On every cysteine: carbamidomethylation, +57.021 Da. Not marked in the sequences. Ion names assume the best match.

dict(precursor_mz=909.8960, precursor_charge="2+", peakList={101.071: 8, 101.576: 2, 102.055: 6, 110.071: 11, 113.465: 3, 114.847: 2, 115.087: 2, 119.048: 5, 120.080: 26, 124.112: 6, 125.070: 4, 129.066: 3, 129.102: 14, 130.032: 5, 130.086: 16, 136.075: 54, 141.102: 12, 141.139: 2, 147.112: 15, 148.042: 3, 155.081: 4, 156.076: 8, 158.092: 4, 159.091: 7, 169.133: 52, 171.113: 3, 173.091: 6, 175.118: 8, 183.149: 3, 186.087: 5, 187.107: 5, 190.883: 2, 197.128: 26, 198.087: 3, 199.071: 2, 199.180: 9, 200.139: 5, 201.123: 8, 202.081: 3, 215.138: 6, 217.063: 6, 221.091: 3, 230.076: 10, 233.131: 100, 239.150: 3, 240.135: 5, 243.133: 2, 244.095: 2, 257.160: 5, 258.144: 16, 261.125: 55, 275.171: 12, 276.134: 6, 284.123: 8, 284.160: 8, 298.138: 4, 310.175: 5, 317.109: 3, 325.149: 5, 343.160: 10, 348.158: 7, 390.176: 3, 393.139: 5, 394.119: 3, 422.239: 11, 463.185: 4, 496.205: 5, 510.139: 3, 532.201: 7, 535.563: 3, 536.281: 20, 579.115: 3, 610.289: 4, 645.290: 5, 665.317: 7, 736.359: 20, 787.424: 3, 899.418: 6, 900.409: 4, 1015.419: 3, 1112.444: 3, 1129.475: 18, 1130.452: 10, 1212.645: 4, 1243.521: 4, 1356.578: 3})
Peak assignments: 101.071 [imm(Q)]; 102.055 [imm(E)]; 120.080 [imm(F)]; 129.102 [y1-H2O]; 130.086 [y1-NH3]; 136.075 [imm(Y)]; 147.112 [y1]; 197.128 [b2-CH4SO]; 201.123 [int LS]; 202.081 [int DN-CO]; 230.076 [int DN]; 233.131 [a2]; 257.160 [y2-H2O]; 258.144 [y2-NH3]; 261.125 [b2]; 275.171 [y2]; 276.134 [int FQ]; 284.160 [b3-CH4SO]; 317.109 [int SDN]; 343.160 [int DNI]; 348.158 [b3]; 390.176 [int NFQ]; 422.239 [y3]; 463.185 [b4]; 536.281 [y4]; 665.317 [y5]; 736.359 [y6]; 899.418 [y7]; 1112.444 [y9-NH3]; 1129.475 [y9]
Top hit: M[Oxidation]LSDNIDDYAENFQK
Chance of being right: 0.99
Close rivals: nothing close
Modifications: oxidation on M1
Formula: C77H115N19O30S
Cleavages seen: 11 of 14
Observed mass: 1817.777 Da

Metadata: The digestion used trypsin. The measurements were made on Q Exactive. Processing: isotope clusters collapsed and converted to charge 1; other peaks left as measured.